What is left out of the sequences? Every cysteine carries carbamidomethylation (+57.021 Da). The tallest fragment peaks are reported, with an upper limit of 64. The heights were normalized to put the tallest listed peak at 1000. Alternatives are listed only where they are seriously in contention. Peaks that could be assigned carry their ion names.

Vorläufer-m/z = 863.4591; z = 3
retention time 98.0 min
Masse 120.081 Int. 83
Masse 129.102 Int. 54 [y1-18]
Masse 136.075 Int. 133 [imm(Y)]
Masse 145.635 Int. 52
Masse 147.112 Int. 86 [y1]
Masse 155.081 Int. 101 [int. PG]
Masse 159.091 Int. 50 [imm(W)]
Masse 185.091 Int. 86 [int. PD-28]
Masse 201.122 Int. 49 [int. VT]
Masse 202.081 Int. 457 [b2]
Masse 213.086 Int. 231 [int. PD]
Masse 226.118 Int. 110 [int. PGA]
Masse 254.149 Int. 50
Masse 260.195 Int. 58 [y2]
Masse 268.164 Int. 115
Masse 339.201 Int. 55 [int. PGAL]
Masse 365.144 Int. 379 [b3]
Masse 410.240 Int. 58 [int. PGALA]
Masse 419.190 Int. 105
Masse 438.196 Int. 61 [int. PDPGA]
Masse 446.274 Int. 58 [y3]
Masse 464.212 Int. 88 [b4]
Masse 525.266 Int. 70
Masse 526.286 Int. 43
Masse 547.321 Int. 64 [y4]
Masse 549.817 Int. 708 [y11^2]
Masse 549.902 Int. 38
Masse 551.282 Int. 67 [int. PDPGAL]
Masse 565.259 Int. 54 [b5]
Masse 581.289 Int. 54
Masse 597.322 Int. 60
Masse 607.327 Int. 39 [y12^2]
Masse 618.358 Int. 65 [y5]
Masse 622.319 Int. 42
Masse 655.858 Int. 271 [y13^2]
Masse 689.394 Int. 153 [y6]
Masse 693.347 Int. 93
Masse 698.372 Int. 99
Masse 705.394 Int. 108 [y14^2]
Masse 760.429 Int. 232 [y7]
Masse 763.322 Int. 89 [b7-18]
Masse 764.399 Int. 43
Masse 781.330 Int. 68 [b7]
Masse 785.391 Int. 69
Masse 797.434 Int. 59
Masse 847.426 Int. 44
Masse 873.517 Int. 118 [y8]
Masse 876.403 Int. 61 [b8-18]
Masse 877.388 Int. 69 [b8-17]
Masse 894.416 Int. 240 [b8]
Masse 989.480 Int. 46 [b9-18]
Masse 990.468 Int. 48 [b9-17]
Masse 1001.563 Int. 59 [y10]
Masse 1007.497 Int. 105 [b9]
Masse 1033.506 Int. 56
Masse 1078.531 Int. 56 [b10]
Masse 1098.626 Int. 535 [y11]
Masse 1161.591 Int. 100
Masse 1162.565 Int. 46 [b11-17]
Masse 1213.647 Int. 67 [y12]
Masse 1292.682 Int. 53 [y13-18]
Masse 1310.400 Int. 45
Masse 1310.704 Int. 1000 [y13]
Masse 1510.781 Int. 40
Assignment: SNYVTSEILATVPDPGALAAATWIK [very high, 99%]
Modified residues: none; Error: +0.8 ppm; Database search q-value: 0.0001; Protein: 3,4-dihydroxy-2-butanone kinase (AXG93_3415s1380, A0A176WEB1); Protein positions: 555-579; Observed mass: 2587.355 Da

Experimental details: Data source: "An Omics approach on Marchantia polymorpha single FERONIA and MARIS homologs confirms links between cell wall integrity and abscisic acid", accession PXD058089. Taxonomy: Marchantia polymorpha. Sample conditions: run type: fraction series; material: thallus with rhizoids; pooled conditions: Tak-1, Tak-2, Mpfer-1, Mpmri-1; extract: strong cation exchange fractionation; fraction: SCX fraction 6. Enzyme: trypsin. How were the spectra acquired? On Q Exactive Plus, using HCD.